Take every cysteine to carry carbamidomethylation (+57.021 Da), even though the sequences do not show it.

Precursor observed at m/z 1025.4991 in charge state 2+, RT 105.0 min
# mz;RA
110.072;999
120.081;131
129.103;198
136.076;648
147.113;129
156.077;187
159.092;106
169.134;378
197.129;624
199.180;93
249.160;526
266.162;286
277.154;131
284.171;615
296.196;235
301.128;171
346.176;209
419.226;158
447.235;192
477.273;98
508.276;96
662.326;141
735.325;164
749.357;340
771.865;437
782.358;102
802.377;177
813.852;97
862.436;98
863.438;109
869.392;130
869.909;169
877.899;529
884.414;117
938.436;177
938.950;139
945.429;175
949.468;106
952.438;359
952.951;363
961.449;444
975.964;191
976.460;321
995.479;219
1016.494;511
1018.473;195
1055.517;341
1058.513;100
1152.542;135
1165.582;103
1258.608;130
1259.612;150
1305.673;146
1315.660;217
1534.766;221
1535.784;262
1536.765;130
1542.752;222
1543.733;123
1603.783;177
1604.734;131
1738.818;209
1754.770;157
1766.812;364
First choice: VPVPDERFDFLCQYHK - secure
Modified residues: only the fixed ones
Theoretical neutral mass: 2048.9778 Da
Mass error: +2.8 ppm
Share of listed intensity explained: 59%
Protein match: Obg-like ATPase 1 (OLA1, Q9NTK5)
Residues: 64-79
Protein's organism: Homo sapiens
Precursor neutral mass: 2048.984 Da
Order taken from the database: P4-D5, E6-D9, F10-L11, C12-Q13
Marked peaks: 147.113 y1 | 284.171 y2 | 447.235 y3 | 735.325 y5 | 995.479 y7 | 771.865 y11(2+) | 1754.770 y13 | 877.899 y13(2+) | 975.964 y15(2+) | 197.129 b2 | 296.196 b3 | 508.276 b5 | 1055.517 b9 | 1315.660 b11 | 802.377 b13(2+) | 1766.812 b14 | 952.438 b15(2+) | 129.103 y1-H2O | 266.162 y2-H2O | 869.392 y13-NH3(2+) | 169.134 a2 | 1738.818 a14 | 1016.494 precursor-H2O(2+) | 301.128 internal YH | 110.072 Imm-H | 120.081 Imm-F | 136.076 Imm-Y | 976.460 y15(2+) 13C

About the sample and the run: Biological source: Homo sapiens. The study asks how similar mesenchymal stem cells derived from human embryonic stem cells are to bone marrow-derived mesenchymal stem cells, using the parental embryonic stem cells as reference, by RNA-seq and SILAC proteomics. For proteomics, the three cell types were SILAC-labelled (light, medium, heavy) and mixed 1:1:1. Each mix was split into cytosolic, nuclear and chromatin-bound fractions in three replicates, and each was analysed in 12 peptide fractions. Protein cleavage by trypsin. The spectra were recorded with HCD fragmentation.